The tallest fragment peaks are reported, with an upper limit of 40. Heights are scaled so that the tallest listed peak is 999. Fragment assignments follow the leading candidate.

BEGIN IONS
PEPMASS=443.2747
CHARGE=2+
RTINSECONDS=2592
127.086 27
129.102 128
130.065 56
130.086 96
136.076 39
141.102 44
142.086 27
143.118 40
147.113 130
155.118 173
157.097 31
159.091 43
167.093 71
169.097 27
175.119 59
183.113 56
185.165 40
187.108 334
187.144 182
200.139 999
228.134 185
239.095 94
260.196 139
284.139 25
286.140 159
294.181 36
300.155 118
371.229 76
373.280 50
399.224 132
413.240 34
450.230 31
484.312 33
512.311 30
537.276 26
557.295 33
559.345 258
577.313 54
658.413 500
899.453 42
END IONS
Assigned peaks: y1 +K 147.113, y2 +I 260.196, y3 +I 373.280, y5 +GE 559.345, y6 +V 658.413, b2 +[+57.0215]-GL 228.134, y1-H2O 129.102, y1-NH3 130.086, y4-H2O 484.312, a2 200.139, internal VG 157.097, internal VGE 286.140, internal GEI 300.155, internal LVGE 399.224, internal GEII 413.240
Top hit: [+57.0215]-GLVGEIIK (70%); or none of these (30%)
Observed mass: 884.535 Da

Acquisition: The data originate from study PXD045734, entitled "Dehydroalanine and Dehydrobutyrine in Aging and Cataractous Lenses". The sample is from Homo sapiens. Experimental condition: material: lens fiber cells; extract: urea-insoluble fraction; lens region: inner nucleus. Protease used: trypsin. Acquisition details: instrument Q Exactive, fragmentation HCD.